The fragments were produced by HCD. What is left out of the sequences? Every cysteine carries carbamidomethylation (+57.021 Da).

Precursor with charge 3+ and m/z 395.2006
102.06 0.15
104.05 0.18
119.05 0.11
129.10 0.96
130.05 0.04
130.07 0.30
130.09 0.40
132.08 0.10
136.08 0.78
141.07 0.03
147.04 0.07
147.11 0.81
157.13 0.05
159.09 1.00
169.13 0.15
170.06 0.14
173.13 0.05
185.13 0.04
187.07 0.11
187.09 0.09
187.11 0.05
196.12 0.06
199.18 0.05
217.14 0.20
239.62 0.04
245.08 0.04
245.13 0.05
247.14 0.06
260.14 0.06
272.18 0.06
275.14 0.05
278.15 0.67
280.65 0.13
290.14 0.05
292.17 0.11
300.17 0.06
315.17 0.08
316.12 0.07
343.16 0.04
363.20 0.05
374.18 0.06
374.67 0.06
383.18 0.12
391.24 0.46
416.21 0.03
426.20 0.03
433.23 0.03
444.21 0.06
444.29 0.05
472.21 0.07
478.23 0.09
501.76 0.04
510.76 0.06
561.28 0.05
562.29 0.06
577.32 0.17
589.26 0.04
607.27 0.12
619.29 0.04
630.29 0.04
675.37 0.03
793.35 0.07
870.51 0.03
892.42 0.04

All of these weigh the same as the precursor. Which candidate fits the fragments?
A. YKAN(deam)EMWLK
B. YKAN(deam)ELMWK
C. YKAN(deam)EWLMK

It is C, YKAN(deam)EWLMK. Totals of matched b and y ions: 9 for A, 10 for B and 13 for C.

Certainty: 0.99
Identified fragments: 147.11: y1 +K, 278.15: y2 +M, 391.24: y3 +L, 196.12: y3++, 577.32: y4 +W, 892.42: y7 +AN(deam)E, 510.76: y8++ +K, 292.17: b2 +YK, 363.20: b3 +A, 478.23: b4 +N(deam), 239.62: b4++, 607.27: b5 +E, 793.35: b6 +W, 129.10: y1-H2O, 130.09: y1-NH3, 260.14: y2-H2O, 280.65: y4-NH3++, 501.76: y8-H2O++, 275.14: b2-NH3, 589.26: b5-H2O, 187.07: internal AN(deam), 217.14: internal LM-CO, 245.08: internal N(deam)E, 245.13: internal LM, 272.18: internal WL-CO, 300.17: internal WL, 315.17: internal KAN(deam), 316.12: internal AN(deam)E, 444.21: internal KAN(deam)E, 102.06: E immonium, 104.05: M immonium, 136.08: Y immonium, 159.09: W immonium